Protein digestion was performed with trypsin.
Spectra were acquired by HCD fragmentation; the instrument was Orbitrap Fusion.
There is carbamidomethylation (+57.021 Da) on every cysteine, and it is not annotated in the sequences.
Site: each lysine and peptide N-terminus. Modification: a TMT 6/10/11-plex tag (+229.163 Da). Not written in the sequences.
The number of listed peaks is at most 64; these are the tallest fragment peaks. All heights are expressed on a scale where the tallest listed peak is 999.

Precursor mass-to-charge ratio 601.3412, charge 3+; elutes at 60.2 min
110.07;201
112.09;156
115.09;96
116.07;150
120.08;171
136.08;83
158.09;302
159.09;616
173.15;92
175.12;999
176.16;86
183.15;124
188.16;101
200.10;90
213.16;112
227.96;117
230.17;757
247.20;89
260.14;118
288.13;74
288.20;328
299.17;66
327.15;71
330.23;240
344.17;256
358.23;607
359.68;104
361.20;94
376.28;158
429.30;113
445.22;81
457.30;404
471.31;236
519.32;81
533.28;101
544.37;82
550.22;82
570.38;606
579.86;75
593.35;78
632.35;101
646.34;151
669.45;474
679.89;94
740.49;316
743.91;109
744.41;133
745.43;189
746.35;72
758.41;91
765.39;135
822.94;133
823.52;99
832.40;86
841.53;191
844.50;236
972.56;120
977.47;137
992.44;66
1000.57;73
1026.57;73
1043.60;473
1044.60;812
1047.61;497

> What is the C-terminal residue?
R (arginine).

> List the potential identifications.
QLVVRPDNSFEIR - 99%

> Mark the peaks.
175.12 is y(1); 230.17 is cleaved tag; 358.23 is b(1); 570.38 is b(3); 669.45 is b(4); 288.20 is y(2); 158.09 is y(1)-NH3; 330.23 is a(1); 471.31 is b(2); 120.08 is F immonium; 112.09 is R-NH3 immonium; 977.47 is y(8); 765.39 is y(6); 519.32 is b(7)++